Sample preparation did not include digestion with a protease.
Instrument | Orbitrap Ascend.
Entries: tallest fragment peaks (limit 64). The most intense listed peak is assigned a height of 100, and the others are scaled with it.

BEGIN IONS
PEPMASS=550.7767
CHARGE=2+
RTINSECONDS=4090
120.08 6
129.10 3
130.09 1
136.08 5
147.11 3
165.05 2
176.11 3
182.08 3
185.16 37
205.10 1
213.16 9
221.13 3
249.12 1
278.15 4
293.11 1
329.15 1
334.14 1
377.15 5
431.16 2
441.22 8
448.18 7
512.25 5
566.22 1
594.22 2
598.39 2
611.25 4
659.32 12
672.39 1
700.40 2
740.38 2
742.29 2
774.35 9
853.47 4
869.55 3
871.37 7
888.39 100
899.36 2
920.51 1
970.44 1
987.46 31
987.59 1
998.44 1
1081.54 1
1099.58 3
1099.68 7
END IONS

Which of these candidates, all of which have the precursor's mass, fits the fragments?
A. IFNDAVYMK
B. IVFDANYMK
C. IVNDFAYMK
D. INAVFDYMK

Candidate C: IVNDFAYMK. Matched fragment ions of the b and y series: 4 for A, 6 for B, 9 for C and 4 for D.

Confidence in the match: secure, 99%
Fragment matches:
888.39 y7
185.16 a2
987.46 y8
659.32 y5
213.16 b2
774.35 y6
441.22 y3
448.18 int(NDFA)
871.37 y7-NH3
120.08 F immonium
512.25 y4
377.15 int(NDF)
136.08 Y immonium
278.15 y2
147.11 y1
129.10 y1-H2O
334.14 int(DFA)
970.44 y8-NH3
130.09 y1-NH3
329.15 int(VND)